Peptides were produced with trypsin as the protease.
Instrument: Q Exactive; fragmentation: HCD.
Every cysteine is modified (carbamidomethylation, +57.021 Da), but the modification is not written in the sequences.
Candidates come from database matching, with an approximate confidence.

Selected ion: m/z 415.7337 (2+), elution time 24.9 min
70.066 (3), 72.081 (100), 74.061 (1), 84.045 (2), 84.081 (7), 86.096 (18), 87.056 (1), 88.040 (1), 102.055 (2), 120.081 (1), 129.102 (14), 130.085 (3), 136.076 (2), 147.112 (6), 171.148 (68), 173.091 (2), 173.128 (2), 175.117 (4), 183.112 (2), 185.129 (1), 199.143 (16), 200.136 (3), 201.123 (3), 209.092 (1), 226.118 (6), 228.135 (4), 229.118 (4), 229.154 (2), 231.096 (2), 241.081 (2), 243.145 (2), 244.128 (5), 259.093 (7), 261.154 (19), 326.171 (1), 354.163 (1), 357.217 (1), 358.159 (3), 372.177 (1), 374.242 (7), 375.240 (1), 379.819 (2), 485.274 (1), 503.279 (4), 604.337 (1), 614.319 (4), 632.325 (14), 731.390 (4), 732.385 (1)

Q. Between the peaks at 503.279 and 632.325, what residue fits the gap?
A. Peak-to-peak difference 129.046; matches glutamate (E), residue mass 129.043.

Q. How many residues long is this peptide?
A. The peptide has 7 residues.

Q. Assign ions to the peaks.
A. 72.081 (immonium V), 171.148 (a2), 261.154 (y2), 86.096 (immonium L/I), 199.143 (b2), 632.325 (y5), 129.102 (y1-18), 259.093 (int EE), 374.242 (y3), 84.081 (immonium K-17), 147.112 (y1), 244.128 (y2-17), 229.118 (int VE), 503.279 (y4), 731.390 (y6), 228.135 (int IN), 130.085 (y1-17), 358.159 (int VEE), 201.123 (int VE-28), 243.145 (y2-18), 241.081 (int EE-18), 102.055 (immonium E), 231.096 (int EE-28), 84.045 (immonium E-18), 354.163 (int EEI-18), 87.056 (immonium N), 485.274 (y4-18), 372.177 (int EEI)

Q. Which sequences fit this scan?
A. VVEEINK, very high

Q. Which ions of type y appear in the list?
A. y1, y2, y3, y4, y5 and y6.

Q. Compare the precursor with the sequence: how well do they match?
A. The expected m/z is 415.7345, making the error -2.0 ppm.